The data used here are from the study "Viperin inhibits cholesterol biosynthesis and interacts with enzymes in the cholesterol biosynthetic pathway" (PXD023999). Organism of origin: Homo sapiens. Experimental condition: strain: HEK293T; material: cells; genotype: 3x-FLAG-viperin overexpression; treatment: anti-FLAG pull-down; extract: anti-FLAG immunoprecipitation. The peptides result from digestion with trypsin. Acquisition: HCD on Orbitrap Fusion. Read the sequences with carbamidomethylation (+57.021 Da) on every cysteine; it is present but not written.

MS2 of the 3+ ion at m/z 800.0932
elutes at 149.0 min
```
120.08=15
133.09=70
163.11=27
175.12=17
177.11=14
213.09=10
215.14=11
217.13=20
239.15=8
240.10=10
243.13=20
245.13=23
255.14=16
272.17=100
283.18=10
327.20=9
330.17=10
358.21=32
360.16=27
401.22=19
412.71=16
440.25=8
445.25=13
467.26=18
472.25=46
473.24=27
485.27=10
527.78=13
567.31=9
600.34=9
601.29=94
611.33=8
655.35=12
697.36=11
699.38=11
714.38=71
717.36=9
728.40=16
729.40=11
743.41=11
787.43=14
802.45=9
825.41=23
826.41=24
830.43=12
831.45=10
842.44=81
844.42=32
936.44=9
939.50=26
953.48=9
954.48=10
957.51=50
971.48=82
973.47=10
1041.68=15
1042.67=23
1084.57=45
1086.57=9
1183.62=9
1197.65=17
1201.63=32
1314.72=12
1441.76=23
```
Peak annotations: Imm-F (120.08), y1 (175.12), int(PD) (213.09), int(LE-CO) (215.14), int(PF-CO) (217.13), int(LE) (243.13), int(PF) (245.13), y2-NH3 (255.14), y2 (272.17), int(FLP) (358.21), int(PDF) (360.16), y3 (401.22), y7-H2O^2+ (412.71), b6-H2O (467.26), y4 (472.25), b6 (485.27), int(PFLLE) (600.34), y5 (601.29), b8 (697.36), y6 (714.38), int(PDFLPF) (717.36), int(PFLLEQ) (728.40), y7-NH3 (825.41), b9-H2O (826.41), y7 (842.44), b9 (844.42), b10-H2O (939.50), b10 (957.51), y8 (971.48), y9 (1084.57), b12-H2O (1183.62), y10 (1197.65), b12 (1201.63), b13 (1314.72), y12 (1441.76)
Best hit: VGAGSLPDFLPFLLEQIEAEPR
Confidence: 0.99
Next best: nothing close
Calculated monoisotopic mass: 2397.2580 Da | Precursor mass error: -0.1 ppm | Explained intensity: 72% | Protein's organism: Homo sapiens | Observed mass: 2397.258 Da